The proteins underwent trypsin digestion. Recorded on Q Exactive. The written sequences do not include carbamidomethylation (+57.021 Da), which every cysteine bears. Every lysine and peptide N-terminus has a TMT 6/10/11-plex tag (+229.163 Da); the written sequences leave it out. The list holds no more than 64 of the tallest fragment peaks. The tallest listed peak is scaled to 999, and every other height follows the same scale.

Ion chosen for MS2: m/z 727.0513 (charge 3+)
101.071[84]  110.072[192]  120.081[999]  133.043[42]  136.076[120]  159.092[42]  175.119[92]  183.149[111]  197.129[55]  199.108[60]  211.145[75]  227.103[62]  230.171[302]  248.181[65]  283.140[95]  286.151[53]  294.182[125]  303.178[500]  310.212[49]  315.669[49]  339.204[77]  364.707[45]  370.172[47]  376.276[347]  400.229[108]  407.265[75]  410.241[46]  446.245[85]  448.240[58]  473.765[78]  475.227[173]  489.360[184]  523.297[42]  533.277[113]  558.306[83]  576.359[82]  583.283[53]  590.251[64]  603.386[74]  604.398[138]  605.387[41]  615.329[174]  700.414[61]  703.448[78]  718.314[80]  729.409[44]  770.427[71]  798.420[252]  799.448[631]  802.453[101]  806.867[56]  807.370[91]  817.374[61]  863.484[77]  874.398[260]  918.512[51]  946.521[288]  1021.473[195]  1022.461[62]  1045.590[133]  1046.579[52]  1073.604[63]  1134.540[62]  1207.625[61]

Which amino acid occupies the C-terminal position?
Arginine, i.e. R.

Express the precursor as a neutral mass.
Using (m/z − 1.00728) × 3, the mass is 2178.132 Da.

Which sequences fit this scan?
NVDGIAFVIFGVQDGDQR (secure, 99%)

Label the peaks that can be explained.
imm(F) 120.081
b6 799.448
y2 303.178
whole tag 230.171
b7 946.521
y8 874.398
y9 1021.473
b4 615.329
y4 475.227
b8 1045.590
y1 175.119
imm(Q) 101.071
b3 558.306
y6 718.314
y5 590.251
y10 1134.540
y7 817.374
y2-NH3 286.151

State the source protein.
Complement C3 (C3, A0ABI8ASK7), residues 264 to 281.

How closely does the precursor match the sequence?
Theoretical m/z 727.0497; mass error +2.2 ppm.